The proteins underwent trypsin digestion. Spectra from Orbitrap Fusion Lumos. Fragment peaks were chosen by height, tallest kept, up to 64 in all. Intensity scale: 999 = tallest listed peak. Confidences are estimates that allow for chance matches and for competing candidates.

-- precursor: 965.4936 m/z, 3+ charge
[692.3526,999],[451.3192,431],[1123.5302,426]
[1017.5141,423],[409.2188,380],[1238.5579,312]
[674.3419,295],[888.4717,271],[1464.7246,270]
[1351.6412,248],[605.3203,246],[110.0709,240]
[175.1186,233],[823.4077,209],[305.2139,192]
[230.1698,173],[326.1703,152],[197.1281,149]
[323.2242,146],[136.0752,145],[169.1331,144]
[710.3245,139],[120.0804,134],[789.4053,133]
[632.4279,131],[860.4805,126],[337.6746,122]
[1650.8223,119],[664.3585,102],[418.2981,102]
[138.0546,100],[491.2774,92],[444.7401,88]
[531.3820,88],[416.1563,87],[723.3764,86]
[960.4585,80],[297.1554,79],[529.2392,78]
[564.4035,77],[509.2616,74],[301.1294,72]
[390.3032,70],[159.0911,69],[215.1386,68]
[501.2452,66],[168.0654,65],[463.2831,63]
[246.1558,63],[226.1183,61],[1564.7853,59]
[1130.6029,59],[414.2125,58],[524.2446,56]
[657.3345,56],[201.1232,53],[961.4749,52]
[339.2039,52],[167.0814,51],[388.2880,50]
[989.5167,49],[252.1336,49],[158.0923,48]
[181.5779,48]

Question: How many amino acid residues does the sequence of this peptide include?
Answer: Peptide length = 22 residues.

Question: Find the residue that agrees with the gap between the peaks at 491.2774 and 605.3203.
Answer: Gap: 114.0429 | Match: asparagine (N) | Residue mass: 114.0429

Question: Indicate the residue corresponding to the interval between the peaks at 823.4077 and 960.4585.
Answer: A gap of 137.0508 fits histidine (H), residue mass 137.0589.

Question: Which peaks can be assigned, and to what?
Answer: 110.0709 immonium H, 136.0752 immonium Y, 158.0923 y1-NH3, 159.0911 immonium W, 169.1331 int PV-CO, 175.1186 y1, 197.1281 int PV, 246.1558 y2, 301.1294 int YH, 305.2139 cleaved tag, 326.1703 int PVE, 409.2188 y3, 414.2125 int YHL, 416.1563 int DYH, 463.2831 a2, 491.2774 b2, 524.2446 y4, 529.2392 int LDYH, 605.3203 b3, 664.3585 a4, 674.3419 b4-H2O, 692.3526 b4, 710.3245 y5, 789.4053 b5, 823.4077 y6, 860.4805 a6, 888.4717 b6, 960.4585 y7, 989.5167 a7, 1017.5141 b7, 1123.5302 y8, 1130.6029 b8, 1238.5579 y9, 1351.6412 y10, 1464.7246 y11, 1650.8223 y13

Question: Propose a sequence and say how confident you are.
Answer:
1) (tmtpro)-GENSPVEINSVLLDYHLWDYAR	99%

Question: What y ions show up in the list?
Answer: y1, y2, y3, y4, y5, y6, y7, y8, y9, y10, y11 and y13.